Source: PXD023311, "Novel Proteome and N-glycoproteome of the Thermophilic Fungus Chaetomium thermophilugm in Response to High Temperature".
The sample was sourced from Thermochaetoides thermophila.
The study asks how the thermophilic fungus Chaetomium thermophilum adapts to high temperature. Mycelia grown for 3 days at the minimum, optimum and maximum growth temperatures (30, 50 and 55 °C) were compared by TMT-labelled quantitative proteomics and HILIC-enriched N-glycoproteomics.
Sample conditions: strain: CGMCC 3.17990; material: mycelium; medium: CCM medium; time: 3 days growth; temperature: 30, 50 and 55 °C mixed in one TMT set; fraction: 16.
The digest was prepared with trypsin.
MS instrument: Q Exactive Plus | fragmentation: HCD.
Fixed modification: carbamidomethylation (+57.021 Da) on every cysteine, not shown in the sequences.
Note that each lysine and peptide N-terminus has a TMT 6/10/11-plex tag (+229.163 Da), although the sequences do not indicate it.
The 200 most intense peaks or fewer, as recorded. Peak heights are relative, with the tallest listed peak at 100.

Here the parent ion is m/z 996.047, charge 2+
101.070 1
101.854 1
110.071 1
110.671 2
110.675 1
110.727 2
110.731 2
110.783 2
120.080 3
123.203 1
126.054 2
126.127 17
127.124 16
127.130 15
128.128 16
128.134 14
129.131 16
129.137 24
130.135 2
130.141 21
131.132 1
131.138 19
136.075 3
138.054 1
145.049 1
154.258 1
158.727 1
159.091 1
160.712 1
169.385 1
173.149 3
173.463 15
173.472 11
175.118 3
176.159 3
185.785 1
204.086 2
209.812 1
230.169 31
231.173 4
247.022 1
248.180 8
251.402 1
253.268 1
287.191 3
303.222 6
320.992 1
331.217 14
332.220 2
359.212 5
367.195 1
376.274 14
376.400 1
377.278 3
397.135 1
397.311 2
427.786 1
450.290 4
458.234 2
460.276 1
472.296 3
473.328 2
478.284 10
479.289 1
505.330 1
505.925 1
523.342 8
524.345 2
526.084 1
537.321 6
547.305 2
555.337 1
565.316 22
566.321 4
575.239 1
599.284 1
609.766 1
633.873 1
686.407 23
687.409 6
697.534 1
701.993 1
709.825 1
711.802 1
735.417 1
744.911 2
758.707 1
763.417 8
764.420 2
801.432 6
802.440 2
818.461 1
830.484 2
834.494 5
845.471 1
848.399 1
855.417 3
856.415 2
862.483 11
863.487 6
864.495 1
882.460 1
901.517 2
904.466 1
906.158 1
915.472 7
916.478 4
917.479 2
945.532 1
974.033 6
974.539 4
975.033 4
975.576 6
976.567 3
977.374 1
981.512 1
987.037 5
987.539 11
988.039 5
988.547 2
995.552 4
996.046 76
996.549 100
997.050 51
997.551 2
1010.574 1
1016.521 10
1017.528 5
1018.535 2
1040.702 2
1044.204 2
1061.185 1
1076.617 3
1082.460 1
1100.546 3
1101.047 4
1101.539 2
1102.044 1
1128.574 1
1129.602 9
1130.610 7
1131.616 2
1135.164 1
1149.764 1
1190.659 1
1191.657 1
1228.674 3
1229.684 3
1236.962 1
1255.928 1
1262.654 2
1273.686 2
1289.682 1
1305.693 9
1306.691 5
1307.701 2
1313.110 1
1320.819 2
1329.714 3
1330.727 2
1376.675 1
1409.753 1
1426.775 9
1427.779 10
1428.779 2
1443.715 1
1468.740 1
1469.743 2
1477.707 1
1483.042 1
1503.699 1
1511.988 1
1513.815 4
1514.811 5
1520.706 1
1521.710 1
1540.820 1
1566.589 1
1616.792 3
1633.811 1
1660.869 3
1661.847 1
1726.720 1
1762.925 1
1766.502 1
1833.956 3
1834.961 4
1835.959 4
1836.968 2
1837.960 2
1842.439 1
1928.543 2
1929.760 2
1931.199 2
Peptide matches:
  TFSPTVLTNDYFK: confident, 99%
Mods: only the fixed ones; Backbone bonds with an ion: 12 of 12; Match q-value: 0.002; Neutral mass: 1990.079 Da; Cleavage: one end was not made by the enzyme; Order not shown by the fragments: none
Peak annotations:
* 120.080 = immonium F
* 126.127 = tag reporter
* 127.124 = tag reporter
* 127.130 = tag reporter
* 128.128 = tag reporter
* 128.134 = tag reporter
* 129.131 = tag reporter
* 129.137 = tag reporter
* 130.135 = tag reporter
* 130.141 = tag reporter
* 131.132 = tag reporter
* 131.138 = tag reporter
* 136.075 = immonium Y
* 230.169 = cleaved tag
* 231.173 = cleaved tag iso1
* 303.222 = a1
* 331.217 = b1
* 332.220 = b1 iso1
* 376.274 = y1
* 377.278 = y1 iso1
* 450.290 = a2
* 460.276 = b2-H2O
* 478.284 = b2
* 479.289 = b2 iso1
* 505.330 = y2-H2O
* 523.342 = y2
* 524.345 = y2 iso1
* 537.321 = a3
* 547.305 = b3-H2O
* 565.316 = b3
* 566.321 = b3 iso1
* 686.407 = y3
* 687.409 = y3 iso1
* 735.417 = a5
* 763.417 = b5
* 764.420 = b5 iso1
* 801.432 = y4
* 802.440 = y4 iso1
* 834.494 = a6
* 862.483 = b6
* 863.487 = b6 iso1
* 864.495 = b6 iso2
* 915.472 = y5
* 916.478 = y5 iso1
* 917.479 = y5 iso2
* 975.576 = b7
* 987.037 = parent-H2O++
* 987.539 = parent-NH3++
* 988.039 = parent-NH3++ iso1
* 988.547 = parent-NH3++ iso2
* 996.046 = parent++
* 996.549 = parent++ iso1
* 997.050 = parent++ iso2
* 997.551 = parent++ iso3
* 1016.521 = y6
* 1017.528 = y6 iso1
* 1018.535 = y6 iso2
* 1076.617 = b8
* 1129.602 = y7
* 1130.610 = y7 iso1
* 1131.616 = y7 iso2
* 1190.659 = b9
* 1191.657 = b9 iso1
* 1228.674 = y8
* 1229.684 = y8 iso1
* 1305.693 = b10
* 1306.691 = b10 iso1
* 1307.701 = b10 iso2
* 1329.714 = y9
* 1330.727 = y9 iso1
* 1409.753 = y10-NH3
* 1426.775 = y10
* 1427.779 = y10 iso1
* 1428.779 = y10 iso2
* 1468.740 = b11
* 1469.743 = b11 iso1
* 1513.815 = y11
* 1514.811 = y11 iso1
* 1660.869 = y12